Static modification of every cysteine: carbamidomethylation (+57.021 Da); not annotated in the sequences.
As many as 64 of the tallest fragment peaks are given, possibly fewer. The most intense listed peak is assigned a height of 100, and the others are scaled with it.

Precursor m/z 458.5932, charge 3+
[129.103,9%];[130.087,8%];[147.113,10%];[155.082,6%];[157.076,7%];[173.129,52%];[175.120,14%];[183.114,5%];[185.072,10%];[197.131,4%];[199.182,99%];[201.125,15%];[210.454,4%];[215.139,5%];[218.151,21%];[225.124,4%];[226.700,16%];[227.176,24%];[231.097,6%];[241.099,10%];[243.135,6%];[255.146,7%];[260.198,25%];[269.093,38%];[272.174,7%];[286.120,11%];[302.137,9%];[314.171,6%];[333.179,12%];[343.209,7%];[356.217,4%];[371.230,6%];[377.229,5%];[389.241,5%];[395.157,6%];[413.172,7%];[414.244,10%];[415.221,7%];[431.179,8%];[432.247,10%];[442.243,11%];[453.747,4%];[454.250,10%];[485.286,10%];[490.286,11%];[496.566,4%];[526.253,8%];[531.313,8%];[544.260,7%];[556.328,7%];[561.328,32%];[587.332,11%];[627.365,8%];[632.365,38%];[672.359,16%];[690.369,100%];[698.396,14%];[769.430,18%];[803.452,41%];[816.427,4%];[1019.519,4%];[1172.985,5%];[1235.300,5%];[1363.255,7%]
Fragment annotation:
* 175.12 = y1 +R
* 272.17 = y2 +P
* 343.21 = y3 +A
* 414.24 = y4 +A
* 485.29 = y5 +A
* 556.33 = y6 +A
* 627.37 = y7 +A
* 698.40 = y8 +A
* 769.43 = y9 +A
* 453.75 = y10^2 +H
* 587.33 = y13^2 +GPL
* 201.13 = b2 +SL
* 255.15 = y2-NH3
* 183.11 = b2-H2O
* 173.13 = a2
Best candidate: SLGPLHAAAAAAAPR
Assignment confidence: almost certain, 99%
Share of listed intensity explained: 21% | Protein match: Homeobox protein Nkx-2.4 (NKX2-4, Q9H2Z4) | Protein's organism: Homo sapiens | Order taken from the database: S1-L2, G3-L5

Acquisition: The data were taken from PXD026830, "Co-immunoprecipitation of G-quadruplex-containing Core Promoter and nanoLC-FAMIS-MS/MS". The biological material was derived from Homo sapiens. The study asks how G-quadruplex structures in core promoter DNA influence transcription by identifying nuclear proteins that bind a biotin-labeled G4-forming core promoter DNA. Pull-downs with HEK293T nuclear extract were done with or without the G4-stabilizing ligand TMPyP4 (20 µM). The sample: strain: HEK293T; material: nuclear extract; extract: pull-down with biotinylated G4-containing core promoter DNA; treatment: vehicle (DMSO). The proteins underwent trypsin digestion. Fragmentation by HCD; spectra measured on Orbitrap Exploris 480.